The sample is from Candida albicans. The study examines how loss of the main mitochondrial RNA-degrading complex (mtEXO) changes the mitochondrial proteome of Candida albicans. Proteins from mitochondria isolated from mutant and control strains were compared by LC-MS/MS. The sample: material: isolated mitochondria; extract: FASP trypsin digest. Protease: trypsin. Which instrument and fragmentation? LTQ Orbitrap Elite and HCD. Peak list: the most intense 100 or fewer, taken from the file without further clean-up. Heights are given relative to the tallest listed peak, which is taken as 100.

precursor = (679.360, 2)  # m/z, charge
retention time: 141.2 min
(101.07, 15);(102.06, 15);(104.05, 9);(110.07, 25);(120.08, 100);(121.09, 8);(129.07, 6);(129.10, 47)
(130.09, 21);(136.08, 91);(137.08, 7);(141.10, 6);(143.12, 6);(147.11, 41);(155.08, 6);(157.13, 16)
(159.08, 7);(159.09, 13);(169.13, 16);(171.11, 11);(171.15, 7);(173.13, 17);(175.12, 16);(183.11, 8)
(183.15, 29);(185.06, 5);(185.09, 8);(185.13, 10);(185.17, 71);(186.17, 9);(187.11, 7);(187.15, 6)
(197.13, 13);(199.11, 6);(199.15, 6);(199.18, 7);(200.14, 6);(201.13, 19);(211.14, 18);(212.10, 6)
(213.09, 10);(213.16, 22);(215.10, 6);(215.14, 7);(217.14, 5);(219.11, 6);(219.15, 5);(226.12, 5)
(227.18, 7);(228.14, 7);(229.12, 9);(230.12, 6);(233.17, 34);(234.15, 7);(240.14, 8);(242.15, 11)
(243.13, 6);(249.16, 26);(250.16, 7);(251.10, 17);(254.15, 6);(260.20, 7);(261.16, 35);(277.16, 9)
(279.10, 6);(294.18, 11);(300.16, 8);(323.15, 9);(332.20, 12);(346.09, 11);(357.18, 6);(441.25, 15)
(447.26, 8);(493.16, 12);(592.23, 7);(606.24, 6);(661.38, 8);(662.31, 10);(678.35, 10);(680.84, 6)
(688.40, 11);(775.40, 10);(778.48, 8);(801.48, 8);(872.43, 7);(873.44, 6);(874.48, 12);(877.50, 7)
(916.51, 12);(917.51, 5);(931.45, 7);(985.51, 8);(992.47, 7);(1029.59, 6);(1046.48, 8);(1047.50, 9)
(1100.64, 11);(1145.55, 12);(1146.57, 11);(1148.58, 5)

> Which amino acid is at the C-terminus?
K, that is, lysine.

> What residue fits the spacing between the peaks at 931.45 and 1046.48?
That is a gap of 115.03, so it matches aspartate (D) (residue mass 115.03).

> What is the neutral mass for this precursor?
Evaluating 2 × (m/z − 1.00728) gives 1356.705 Da.

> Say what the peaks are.
120.08 is immonium F, 121.09 is immonium F 13C, 129.10 is y1-H2O+, 130.09 is y1-NH3+, 147.11 is y1+, 185.17 is a2+, 186.17 is a2+ 13C, 213.16 is b2+, 277.16 is y2-NH3+, 294.18 is y2+, 346.09 is internal-DDD, 441.25 is y3+, 493.16 is internal-DDDF, 931.45 is y7+, 1046.48 is y8+, 1145.55 is y9+, 1146.57 is y9+ 13C

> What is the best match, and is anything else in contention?
IVVDDDFIFFK
Conf.: almost certain
Close rivals: none found